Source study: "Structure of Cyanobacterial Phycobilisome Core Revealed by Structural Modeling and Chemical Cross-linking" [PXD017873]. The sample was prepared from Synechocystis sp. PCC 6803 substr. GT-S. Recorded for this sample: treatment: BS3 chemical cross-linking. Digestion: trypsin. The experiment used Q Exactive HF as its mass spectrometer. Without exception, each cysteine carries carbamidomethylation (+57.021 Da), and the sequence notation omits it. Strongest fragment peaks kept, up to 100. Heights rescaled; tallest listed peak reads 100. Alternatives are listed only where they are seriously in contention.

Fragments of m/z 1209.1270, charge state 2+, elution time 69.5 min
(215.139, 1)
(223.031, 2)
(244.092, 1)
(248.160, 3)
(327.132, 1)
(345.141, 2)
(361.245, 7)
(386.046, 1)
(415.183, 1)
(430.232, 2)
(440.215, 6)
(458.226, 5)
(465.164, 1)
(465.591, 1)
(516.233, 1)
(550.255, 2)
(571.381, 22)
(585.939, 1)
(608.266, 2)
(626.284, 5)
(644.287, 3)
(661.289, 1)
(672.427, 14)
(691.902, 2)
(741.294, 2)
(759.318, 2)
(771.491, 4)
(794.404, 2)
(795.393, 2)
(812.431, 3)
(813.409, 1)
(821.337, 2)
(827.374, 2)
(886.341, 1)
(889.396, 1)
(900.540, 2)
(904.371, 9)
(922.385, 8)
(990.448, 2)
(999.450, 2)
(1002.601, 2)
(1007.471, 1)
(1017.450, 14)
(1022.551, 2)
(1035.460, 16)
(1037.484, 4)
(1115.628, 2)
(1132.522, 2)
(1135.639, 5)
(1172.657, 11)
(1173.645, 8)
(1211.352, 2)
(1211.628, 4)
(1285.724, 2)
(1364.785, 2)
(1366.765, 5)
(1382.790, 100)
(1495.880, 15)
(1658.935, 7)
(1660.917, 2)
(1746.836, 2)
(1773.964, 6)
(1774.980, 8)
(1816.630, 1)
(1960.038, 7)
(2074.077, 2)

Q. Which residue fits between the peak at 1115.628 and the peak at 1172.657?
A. The residue matching the gap of 57.029 is glycine (G), residue mass 57.021.

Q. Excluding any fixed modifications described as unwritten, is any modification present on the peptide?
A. No modification to report.

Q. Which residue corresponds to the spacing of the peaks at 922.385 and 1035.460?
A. The spacing of 113.075 matches leucine or isoleucine (L/I), whose residue mass is 113.084.

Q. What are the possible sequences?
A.
- GGETLGEDYLPLGNTEVTPIITK 0.99

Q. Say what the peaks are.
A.
TL internal 215.14
b3 244.09
y2 248.16
b4-H2O 327.13
b4 345.14
y3 361.25
LGED internal 415.18
a5 430.23
b5-H2O 440.22
b5 458.23
GEDY internal 465.16
y5 571.38
b7-H2O 626.28
b7 644.29
y6 672.43
y13(2+) 691.90
b8-H2O 741.29
b8 759.32
y7 771.49
y8 900.54
b9-H2O 904.37
b9 922.39
a10 1007.47
b10-H2O 1017.45
b10 1035.46
y10 1115.63
b11 1132.52
y11 1172.66
y12 1285.72
y13-H2O 1364.79
y13 1382.79
y14 1495.88
y15 1658.94
y16 1773.96
y16 M+1 1774.98
y18 1960.04

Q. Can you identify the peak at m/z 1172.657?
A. The peak at m/z 1172.657 is y11: the last 11 residues (GNTEVTPIITK), charge 1+.

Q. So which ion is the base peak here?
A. m/z 1382.790: y13, the last 13 residues (PLGNTEVTPIITK), charge 1+.

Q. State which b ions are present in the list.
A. b3, b4, b5, b7, b8, b9, b10 and b11.